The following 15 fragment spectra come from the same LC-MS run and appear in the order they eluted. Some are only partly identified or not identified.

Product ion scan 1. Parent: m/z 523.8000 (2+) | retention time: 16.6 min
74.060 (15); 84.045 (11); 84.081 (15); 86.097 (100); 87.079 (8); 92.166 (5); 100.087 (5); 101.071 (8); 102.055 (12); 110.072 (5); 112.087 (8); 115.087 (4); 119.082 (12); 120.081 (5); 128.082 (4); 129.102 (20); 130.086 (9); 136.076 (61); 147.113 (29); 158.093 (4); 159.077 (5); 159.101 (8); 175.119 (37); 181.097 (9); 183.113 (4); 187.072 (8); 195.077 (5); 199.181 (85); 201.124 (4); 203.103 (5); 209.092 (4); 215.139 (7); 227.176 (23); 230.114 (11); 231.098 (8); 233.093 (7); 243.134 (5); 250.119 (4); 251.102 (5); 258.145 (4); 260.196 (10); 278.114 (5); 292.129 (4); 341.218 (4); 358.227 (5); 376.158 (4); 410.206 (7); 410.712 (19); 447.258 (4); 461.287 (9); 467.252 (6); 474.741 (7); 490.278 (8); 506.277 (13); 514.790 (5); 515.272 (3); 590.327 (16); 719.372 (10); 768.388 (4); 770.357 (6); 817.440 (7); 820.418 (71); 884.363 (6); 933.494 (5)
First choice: LITEEASKR (0.99)
Annotation:
  74.06 imm T
  84.05 imm E-H2O
  84.08 imm K-NH3
  86.10 imm L/I
  102.06 imm E
  112.09 imm R-NH3
  158.09 y1-NH3+
  159.08 internal AS
  175.12 y1+
  199.18 a2+
  203.10 internal TE-CO
  215.14 internal IT
  227.18 b2+
  231.10 internal TE
  410.71 y7++
  461.29 y4+
  467.25 y8++
  514.79 prec-H2O++
  590.33 y5+
  719.37 y6+
  820.42 y7+
  933.49 y8+

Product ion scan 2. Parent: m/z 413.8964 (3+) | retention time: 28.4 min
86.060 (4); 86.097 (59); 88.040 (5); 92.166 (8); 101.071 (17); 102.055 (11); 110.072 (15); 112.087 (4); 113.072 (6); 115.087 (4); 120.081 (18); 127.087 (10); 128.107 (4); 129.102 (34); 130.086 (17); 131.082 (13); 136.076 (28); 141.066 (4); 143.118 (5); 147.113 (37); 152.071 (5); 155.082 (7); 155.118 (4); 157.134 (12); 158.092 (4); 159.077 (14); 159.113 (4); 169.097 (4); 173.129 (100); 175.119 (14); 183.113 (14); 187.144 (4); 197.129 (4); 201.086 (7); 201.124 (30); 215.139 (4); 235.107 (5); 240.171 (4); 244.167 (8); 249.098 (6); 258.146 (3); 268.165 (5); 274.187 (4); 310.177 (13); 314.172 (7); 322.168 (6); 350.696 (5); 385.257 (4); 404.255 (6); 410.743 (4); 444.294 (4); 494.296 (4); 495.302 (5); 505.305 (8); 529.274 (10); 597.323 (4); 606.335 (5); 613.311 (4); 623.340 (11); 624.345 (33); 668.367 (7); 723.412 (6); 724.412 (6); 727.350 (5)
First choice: VASSGLQSVVHR (0.40); TLEARERAHR picked at isotope +1 (0.10)
Another sequence also explains some of the peaks.
Annotation (top candidate):
  86.10 imm L/I
  101.07 imm Q
  110.07 imm H
  112.09 imm R-NH3
  143.12 a2+
  158.09 y1-NH3+
  175.12 y1+
  258.15 b3+
  410.74 y7-H2O++

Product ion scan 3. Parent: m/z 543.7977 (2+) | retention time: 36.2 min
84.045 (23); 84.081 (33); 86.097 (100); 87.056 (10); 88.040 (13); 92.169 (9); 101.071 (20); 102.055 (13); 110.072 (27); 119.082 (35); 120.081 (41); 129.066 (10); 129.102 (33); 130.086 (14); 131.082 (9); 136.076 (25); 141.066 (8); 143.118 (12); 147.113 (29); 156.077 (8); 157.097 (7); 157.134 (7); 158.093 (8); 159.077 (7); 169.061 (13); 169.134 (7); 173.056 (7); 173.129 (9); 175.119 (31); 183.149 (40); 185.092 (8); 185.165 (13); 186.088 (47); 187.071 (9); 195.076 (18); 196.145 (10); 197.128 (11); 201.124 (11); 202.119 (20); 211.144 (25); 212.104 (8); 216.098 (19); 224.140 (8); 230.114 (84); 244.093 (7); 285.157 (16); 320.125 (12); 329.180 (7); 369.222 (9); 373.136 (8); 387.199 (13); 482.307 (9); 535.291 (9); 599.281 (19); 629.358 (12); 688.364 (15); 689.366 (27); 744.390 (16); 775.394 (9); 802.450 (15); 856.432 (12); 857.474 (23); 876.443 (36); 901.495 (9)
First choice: TQIDSPLNAK (0.90)
Annotation:
  84.05 imm Q-NH3
  84.08 imm K-NH3
  86.10 imm L/I
  87.06 imm N
  88.04 imm D
  101.07 imm Q
  129.10 y1-H2O+
  130.09 y1-NH3+
  147.11 y1+
  201.12 y2-NH3+
  202.12 a2+
  212.10 b2-H2O+
  230.11 b2+
  629.36 y6+
  744.39 y7+
  857.47 y8+

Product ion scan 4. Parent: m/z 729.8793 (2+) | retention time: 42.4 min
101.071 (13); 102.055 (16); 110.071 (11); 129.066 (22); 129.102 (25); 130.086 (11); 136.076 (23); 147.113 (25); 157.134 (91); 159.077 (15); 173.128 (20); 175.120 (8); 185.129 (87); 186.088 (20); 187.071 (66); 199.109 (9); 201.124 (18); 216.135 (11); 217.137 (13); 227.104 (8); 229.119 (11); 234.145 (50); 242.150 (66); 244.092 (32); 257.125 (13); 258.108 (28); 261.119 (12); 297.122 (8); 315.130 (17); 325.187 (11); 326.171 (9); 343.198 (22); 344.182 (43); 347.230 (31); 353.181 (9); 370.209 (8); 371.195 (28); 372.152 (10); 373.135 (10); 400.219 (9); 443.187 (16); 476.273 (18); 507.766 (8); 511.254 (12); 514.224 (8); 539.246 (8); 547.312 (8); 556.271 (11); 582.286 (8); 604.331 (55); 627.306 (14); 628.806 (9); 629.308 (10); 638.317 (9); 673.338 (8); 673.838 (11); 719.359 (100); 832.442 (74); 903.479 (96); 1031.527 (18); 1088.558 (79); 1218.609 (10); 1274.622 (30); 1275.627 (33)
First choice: LAGEGQAIDGAELSK (0.99)
Annotation:
  101.07 imm Q
  102.06 imm E
  129.07 internal AG
  129.10 y1-H2O+
  130.09 y1-NH3+
  147.11 y1+
  157.13 a2+
  159.08 internal GE-CO
  173.13 internal LS-CO
  185.13 b2+
  186.09 internal GQ
  187.07 internal GE
  201.12 internal LS
  216.14 y2-H2O+
  229.12 internal ID
  234.15 y2+
  242.15 b3+
  244.09 internal GEG
  257.13 internal GQA
  258.11 internal AGE
  297.12 internal EGQ-H2O
  315.13 internal EGQ
  343.20 a4+
  347.23 y3+
  353.18 b4-H2O+
  370.21 internal GQAI
  371.20 b4+
  372.15 internal GEGQ
  373.14 internal DGAE
  476.27 y4+
  507.77 y10-NH3++
  539.25 b6-NH3+
  547.31 y5+
  556.27 b6+
  604.33 y6+
  627.31 b7+
  628.81 y13-H2O++
  629.31 y13-NH3++
  673.34 y14++
  673.84 y14++ 13C
  719.36 y7+
  832.44 y8+
  903.48 y9+
  1031.53 y10+
  1088.56 y11+
  1274.62 y13+
  1275.63 y13+ 13C

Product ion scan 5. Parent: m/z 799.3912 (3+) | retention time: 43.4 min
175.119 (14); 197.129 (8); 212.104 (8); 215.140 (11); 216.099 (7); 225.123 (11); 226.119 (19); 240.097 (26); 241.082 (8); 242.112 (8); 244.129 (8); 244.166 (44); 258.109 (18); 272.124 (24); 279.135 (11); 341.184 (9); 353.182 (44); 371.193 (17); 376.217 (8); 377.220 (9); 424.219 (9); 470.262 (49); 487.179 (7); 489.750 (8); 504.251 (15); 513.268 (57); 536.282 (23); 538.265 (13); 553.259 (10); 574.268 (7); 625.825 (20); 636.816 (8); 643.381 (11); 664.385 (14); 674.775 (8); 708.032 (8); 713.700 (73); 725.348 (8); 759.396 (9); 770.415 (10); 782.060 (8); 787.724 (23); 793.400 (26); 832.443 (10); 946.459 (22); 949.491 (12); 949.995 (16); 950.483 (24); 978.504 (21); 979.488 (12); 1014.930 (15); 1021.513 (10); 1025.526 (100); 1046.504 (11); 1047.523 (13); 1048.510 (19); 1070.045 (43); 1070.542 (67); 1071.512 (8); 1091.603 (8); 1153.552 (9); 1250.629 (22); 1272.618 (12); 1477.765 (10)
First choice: EQPGSPHSVSGEILGQEKPTYR (0.90)
Annotation:
  175.12 y1+
  226.12 internal VSG-H2O
  240.10 b2-H2O+
  241.08 b2-NH3+
  242.11 internal PGS
  244.13 internal VSG
  258.11 b2+
  489.75 y8++
  536.28 y4+
  664.39 y5+
  713.70 y20+++
  793.40 prec-H2O+++
  832.44 y15++
  949.49 y17++
  950.00 y17++ 13C
  978.50 y8+
  979.49 b19++
  1021.51 y19++
  1070.05 y20++
  1070.54 y20++ 13C
  1477.77 y13+

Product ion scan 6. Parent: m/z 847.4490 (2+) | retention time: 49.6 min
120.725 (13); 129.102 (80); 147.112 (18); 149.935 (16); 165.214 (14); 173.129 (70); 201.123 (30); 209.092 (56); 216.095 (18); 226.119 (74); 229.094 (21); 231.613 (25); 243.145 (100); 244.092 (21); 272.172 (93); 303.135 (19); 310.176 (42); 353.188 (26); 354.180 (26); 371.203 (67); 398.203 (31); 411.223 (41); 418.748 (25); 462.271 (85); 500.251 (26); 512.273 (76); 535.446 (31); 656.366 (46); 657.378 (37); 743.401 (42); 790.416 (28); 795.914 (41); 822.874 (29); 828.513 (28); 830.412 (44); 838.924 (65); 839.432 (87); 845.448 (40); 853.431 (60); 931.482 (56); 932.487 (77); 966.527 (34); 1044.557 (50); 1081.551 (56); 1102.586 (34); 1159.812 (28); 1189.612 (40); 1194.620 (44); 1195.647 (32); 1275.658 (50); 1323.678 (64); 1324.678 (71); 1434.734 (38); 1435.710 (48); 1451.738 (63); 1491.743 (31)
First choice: NKQELDINNITTYK (0.99)
Annotation:
  129.10 y1-H2O+
  147.11 y1+
  226.12 b2-NH3+
  243.15 b2+
  310.18 y2+
  353.19 b3-H2O+
  354.18 b3-NH3+
  371.20 b3+
  411.22 y3+
  500.25 b4+
  512.27 y4+
  790.42 y13++
  838.92 prec-NH3++
  839.43 prec-NH3++ 13C
  853.43 y7+
  966.53 y8+
  1081.55 y9+
  1323.68 y11+
  1324.68 y11+ 13C
  1451.74 y12+

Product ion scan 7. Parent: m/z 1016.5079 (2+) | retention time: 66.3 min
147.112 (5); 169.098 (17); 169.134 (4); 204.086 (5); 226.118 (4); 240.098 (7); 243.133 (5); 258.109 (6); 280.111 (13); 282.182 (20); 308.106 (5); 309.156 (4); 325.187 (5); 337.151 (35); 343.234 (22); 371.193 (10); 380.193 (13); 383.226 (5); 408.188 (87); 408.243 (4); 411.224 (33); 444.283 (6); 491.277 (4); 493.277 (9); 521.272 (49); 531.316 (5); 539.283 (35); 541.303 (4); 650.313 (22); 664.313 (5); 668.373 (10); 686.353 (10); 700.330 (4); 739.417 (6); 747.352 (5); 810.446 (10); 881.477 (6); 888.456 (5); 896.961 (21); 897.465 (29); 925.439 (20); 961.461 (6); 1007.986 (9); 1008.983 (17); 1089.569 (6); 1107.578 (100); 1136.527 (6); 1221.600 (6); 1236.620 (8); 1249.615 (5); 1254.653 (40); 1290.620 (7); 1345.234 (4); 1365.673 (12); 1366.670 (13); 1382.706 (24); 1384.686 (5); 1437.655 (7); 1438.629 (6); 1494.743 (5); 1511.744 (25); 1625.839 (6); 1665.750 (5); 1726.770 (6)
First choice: [Gln->pyro-Glu]-QQPALEQFPEAAAHSTPVK (0.99)
Annotation:
  147.11 y1+
  169.10 internal PA
  226.12 internal QP
  240.10 b2+
  243.13 internal LE
  258.11 internal EQ
  282.18 internal PAL
  309.16 a3+
  337.15 b3+
  343.23 y3+
  371.19 internal LEQ
  380.19 a4+
  408.19 b4+
  411.22 internal PALE
  444.28 y4+
  493.28 a5+
  521.27 b5+
  531.32 y5+
  539.28 internal PALEQ
  650.31 b6+
  668.37 y6+
  686.35 internal PALEQF
  739.42 y7+
  810.45 y8+
  881.48 y9+
  888.46 y17-NH3++
  896.96 y17++
  897.47 y17++ 13C
  925.44 b8+
  1007.99 prec-NH3++
  1089.57 y11-H2O+
  1107.58 y11+
  1254.65 y12+
  1365.67 y13-NH3+
  1366.67 y13-NH3+ 13C
  1382.71 y13+
  1511.74 y14+

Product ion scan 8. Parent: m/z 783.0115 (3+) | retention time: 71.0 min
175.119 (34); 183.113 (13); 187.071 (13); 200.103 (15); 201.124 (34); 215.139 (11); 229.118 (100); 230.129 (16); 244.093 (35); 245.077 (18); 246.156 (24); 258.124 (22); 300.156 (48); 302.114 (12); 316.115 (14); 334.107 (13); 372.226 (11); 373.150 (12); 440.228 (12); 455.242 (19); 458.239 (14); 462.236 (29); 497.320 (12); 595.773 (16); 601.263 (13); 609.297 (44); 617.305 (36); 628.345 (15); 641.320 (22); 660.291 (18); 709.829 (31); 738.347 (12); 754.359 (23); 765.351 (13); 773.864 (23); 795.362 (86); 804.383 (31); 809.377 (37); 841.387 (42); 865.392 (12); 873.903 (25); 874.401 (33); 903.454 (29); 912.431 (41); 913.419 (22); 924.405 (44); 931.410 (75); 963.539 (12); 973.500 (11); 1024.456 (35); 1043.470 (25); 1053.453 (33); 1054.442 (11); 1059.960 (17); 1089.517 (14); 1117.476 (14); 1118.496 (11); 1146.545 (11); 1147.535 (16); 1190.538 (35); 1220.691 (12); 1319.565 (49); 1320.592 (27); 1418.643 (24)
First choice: LDAWDEAQVEFMASHGNEAAR (0.90)
Annotation:
  175.12 y1+
  187.07 internal DA
  200.10 internal AQ
  201.12 a2+
  229.12 b2+
  230.13 internal AW-CO
  244.09 internal NE
  245.08 internal DE
  246.16 y2+
  258.12 internal AW
  300.16 b3+
  302.11 internal WD
  316.12 internal DEA
  373.15 internal DAW
  595.77 y11++
  601.26 b5+
  617.31 y6+
  660.29 y12++
  709.83 y13++
  754.36 y7+
  765.35 y14-NH3++
  773.86 y14++
  809.38 y15++
  841.39 y8+
  865.39 y16-NH3++
  873.90 y16++
  874.40 y16++ 13C
  912.43 y9+
  931.41 y17++
  1024.46 y18++
  1043.47 y10+
  1059.96 y19++
  1117.48 y20++
  1190.54 y11+
  1319.57 y12+
  1418.64 y13+
Probable co-eluting peptide: AFVHWYVGEGM[Oxidation]EEGEFSEAR (3+), giving b4+ 455.24, y5+ 609.30, b5+ 641.32, y6+ 738.35, y7+ 795.36, b6+ 804.38, b7+ 903.45, y8+ 924.41, y9+ 1053.45, b9+ 1089.52, b10+ 1146.55

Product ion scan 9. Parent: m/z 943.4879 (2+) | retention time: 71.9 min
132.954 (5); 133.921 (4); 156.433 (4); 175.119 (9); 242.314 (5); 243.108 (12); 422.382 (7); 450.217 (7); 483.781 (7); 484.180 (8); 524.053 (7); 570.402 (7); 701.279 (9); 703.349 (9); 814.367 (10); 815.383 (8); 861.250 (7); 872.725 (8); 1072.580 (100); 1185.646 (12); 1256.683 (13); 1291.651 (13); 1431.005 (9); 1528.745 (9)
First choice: NQDSGQAIPLVVESC[Carbamidomethyl]IR (0.90)
Annotation:
  175.12 y1+
  243.11 b2+
  484.18 b5-H2O+
  701.28 b7+
  814.37 b8+
  1072.58 y9+

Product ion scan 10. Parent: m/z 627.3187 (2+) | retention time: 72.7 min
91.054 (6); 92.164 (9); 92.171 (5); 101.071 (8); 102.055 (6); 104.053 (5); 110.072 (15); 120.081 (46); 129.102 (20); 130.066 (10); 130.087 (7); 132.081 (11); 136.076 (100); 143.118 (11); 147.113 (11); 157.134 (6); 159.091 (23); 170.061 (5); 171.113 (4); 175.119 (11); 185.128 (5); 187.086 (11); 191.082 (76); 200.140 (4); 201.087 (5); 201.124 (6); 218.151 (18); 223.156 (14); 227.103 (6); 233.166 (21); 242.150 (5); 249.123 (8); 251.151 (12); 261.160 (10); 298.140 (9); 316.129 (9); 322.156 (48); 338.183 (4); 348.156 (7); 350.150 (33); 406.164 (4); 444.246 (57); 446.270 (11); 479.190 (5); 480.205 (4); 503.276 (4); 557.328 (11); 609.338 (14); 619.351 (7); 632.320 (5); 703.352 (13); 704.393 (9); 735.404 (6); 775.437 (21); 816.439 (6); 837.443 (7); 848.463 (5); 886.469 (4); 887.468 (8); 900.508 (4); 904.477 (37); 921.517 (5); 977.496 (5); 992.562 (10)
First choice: YWEAFLPEAK (0.99)
Annotation:
  102.06 imm E
  120.08 imm F
  129.10 y1-H2O+
  130.09 y1-NH3+
  136.08 imm Y
  147.11 y1+
  159.09 imm W
  200.14 y2-H2O+
  201.09 internal EA
  201.12 y2-NH3+
  218.15 y2+
  227.10 internal PE
  233.17 internal FL-CO
  261.16 internal FL
  298.14 internal PEA
  316.13 internal WE
  322.16 a2+
  348.16 internal EAF
  350.15 b2+
  444.25 y4+
  479.19 b3+
  557.33 y5+
  704.39 y6+
  775.44 y7+
  886.47 y8-H2O+
  904.48 y8+

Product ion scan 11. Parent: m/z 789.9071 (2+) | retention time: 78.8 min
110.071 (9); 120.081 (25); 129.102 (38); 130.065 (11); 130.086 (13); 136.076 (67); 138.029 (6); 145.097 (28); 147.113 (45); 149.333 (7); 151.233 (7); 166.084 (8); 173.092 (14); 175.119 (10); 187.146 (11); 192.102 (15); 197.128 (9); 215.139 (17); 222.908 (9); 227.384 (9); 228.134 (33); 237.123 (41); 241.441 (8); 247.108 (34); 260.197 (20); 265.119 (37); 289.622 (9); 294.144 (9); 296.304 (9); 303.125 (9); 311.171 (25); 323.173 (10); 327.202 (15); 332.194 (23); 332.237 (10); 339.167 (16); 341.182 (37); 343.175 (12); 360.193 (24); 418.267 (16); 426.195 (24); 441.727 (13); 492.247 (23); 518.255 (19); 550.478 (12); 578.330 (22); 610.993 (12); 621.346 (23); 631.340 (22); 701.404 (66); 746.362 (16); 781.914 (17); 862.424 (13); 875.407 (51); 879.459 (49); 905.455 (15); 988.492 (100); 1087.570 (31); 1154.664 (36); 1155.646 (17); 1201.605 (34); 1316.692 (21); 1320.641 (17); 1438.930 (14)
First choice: YTLNVLEDLGEGQK (0.99)
Annotation:
  129.10 y1-H2O+
  130.09 y1-NH3+
  136.08 imm Y
  147.11 y1+
  197.13 internal TL-H2O
  215.14 internal TL
  228.13 internal LN
  237.12 a2+
  247.11 b2-H2O+
  265.12 b2+
  327.20 internal LNV
  332.19 y3+
  360.19 b3-H2O+
  492.25 b4+
  518.26 y5+
  631.34 y6+
  746.36 y7+
  875.41 y8+
  988.49 y9+
  1087.57 y10+
  1201.61 y11+

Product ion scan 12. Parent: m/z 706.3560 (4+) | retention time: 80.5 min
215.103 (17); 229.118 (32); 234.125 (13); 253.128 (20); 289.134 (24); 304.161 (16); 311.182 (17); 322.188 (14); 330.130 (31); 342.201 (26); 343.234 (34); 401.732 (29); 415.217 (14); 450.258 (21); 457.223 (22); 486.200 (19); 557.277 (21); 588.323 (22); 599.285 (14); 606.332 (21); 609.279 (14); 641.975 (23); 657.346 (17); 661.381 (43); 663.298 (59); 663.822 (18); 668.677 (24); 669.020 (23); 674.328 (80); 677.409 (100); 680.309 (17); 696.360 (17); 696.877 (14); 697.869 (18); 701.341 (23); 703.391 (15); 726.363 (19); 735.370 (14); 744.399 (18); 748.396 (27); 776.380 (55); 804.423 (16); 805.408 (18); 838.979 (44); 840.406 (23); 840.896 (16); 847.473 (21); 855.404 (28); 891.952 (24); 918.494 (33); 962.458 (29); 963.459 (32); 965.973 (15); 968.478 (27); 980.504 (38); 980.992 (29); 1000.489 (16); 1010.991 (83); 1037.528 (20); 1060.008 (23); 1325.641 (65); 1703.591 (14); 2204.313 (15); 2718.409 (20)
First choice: GPRPPTVPPPMQELPDLSHLTEEER (0.90)
Annotation:
  304.16 y2+
  311.18 b3+
  401.73 b8++
  450.26 b9++
  457.22 y7++
  486.20 internal PMQE
  557.28 y9++
  588.32 b6-H2O+
  599.29 internal PMQEL
  606.33 b6+
  641.98 y16+++
  663.30 y5+
  674.33 y17+++
  680.31 internal PPPMQE
  776.38 y6+
  962.46 y16++
  1010.99 y17++
  1325.64 y11+

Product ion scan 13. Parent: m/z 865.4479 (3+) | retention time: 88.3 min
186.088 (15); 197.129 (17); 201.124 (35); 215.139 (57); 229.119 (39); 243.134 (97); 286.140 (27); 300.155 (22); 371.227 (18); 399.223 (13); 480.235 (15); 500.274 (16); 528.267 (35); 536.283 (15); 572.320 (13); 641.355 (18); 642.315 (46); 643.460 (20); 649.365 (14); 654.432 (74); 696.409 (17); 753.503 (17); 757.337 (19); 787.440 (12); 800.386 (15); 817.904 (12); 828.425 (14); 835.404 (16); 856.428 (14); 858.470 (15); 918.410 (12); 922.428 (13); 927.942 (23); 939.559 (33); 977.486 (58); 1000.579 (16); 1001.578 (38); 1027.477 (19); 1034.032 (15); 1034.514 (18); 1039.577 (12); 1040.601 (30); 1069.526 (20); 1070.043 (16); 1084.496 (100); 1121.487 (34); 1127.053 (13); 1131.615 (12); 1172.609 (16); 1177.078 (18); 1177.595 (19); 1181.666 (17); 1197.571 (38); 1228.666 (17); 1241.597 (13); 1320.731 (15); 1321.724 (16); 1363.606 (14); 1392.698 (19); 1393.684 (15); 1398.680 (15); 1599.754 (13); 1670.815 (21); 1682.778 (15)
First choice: LEVDAIVNAANSSLLGGGGVDGC[Carbamidomethyl]IHR (0.90)
Annotation:
  215.14 a2+
  243.13 b2+
  286.14 internal VDA
  300.16 internal DAI
  371.23 internal SLLG
  399.22 internal VDAI
  500.27 a5+
  528.27 b5+
  641.36 b6+
  642.32 y5+
  757.34 y6+
  835.40 y17++
  927.94 y19++
  977.49 y20++
  1027.48 y10+
  1034.03 y21++
  1069.53 y22++
  1084.50 y11+
  1127.05 y23++
  1197.57 y12+

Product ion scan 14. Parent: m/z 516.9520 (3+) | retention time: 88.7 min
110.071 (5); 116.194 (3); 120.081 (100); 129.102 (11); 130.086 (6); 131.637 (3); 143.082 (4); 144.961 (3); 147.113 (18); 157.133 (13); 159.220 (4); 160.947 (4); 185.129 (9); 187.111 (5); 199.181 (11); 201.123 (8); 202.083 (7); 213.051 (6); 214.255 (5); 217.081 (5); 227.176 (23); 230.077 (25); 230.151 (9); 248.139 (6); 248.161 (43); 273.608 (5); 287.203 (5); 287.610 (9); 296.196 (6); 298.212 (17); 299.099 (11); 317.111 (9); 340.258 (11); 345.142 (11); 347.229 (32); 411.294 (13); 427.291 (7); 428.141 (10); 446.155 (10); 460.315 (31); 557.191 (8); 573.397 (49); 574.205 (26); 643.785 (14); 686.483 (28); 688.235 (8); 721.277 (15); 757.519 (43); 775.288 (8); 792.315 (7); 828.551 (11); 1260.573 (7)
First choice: NDSEQFAALLLVTK (0.99)
Annotation:
  120.08 imm F
  129.10 y1-H2O+
  130.09 y1-NH3+
  143.08 internal AA
  147.11 y1+
  157.13 internal AL-CO
  185.13 internal AL
  199.18 internal LL-CO
  201.12 internal VT
  202.08 a2+
  213.05 b2-NH3+
  217.08 internal SE
  227.18 internal LL
  230.08 b2+
  230.15 y2-H2O+
  248.16 y2+
  287.20 y5++
  298.21 internal ALL
  299.10 b3-H2O+
  317.11 b3+
  340.26 internal LLL
  345.14 internal SEQ
  347.23 y3+
  411.29 internal ALLL
  427.29 internal LLVT
  428.14 b4-H2O+
  446.16 b4+
  460.32 y4+
  557.19 b5-NH3+
  573.40 y5+
  574.21 b5+
  686.48 y6+
  721.28 b6+
  757.52 y7+
  775.29 b7-NH3+
  792.32 b7+
  828.55 y8+

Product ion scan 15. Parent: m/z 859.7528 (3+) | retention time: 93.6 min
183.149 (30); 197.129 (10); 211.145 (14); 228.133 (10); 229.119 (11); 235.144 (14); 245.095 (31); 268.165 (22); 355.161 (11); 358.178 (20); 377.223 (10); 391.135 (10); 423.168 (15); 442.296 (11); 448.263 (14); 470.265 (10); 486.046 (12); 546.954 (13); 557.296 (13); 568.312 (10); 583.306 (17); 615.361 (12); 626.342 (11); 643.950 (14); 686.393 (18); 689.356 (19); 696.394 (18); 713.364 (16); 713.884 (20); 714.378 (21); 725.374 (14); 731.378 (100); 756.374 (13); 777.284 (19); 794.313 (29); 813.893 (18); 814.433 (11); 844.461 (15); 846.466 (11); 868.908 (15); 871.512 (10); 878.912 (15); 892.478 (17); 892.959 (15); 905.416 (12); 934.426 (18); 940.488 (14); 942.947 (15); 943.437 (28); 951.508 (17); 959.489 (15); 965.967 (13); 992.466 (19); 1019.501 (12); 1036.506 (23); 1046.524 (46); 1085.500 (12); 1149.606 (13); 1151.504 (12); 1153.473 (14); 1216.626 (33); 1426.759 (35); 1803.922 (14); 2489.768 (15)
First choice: VYC[Carbamidomethyl]ENQPM[Oxidation]LPIGLSDIPGEAMVK (0.90)
Annotation:
  235.14 a2+
  268.17 internal PIG
  355.16 internal PGEA
  358.18 internal PM[Oxidation]L
  377.22 y3+
  423.17 b3+
  448.26 y4+
  583.31 internal PIGLSD
  713.36 y7-H2O+
  713.88 y14++
  731.38 y7+
  777.28 b6-NH3+
  794.31 b6+
  844.46 y8+
  892.48 y17++
  959.49 y9+
  1046.52 y10+
  1151.50 b9+
  1216.63 y12+
  1426.76 y14+

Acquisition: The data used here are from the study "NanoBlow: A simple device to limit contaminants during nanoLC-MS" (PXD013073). Taxon: Mus musculus. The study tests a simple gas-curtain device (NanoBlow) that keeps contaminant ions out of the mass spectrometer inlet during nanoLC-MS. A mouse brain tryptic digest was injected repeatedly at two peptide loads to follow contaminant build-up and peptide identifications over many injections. Recorded for this sample: material: brain tryptic digest; dose: 100 ng peptide injected. For digestion, trypsin was used. The instrument was Q Exactive, and the fragmentation method was HCD.